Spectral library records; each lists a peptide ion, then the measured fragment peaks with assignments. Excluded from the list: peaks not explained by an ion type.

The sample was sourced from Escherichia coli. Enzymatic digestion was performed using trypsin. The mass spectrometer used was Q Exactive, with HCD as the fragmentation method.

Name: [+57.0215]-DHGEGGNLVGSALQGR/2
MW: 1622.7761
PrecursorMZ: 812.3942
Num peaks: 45
158.092 7 y1-NH3
167.092 11 internal HG-CO
175.119 23 y1
195.087 12 internal HG
232.140 14 y2
242.150 4 internal LQ
244.092 3 internal GEG
282.119 27 a2
292.103 14 b2-H2O
310.114 68 b2
324.129 4 internal HGE
343.171 4 y3-NH3
349.126 9 b3-H2O
360.200 7 y3
367.134 25 b3
468.184 6 a4
473.283 10 y4
478.167 6 b4-H2O
496.179 21 b4
544.324 13 y5
553.197 4 b5
610.217 6 b6
631.352 10 y6
688.371 63 y7
707.249 5 b7-NH3
717.366 5 y15-H2O(2+)
724.259 18 b7
726.369 30 y15(2+)
787.439 32 y8
803.391 9 precursor-H2O(2+)
803.877 15 precursor-NH3(2+)
809.346 5 a8
819.328 4 b8-H2O
837.340 16 b8
900.527 13 y9
936.422 8 b9
1014.563 9 y10
1071.595 16 y11
1111.583 5 y12-NH3
1128.610 50 y12
1151.508 4 b12
1257.646 21 y13
1296.653 5 y14-H2O
1297.657 8 y14-NH3
1314.674 100 y14
Confidence in the match: strong, 85%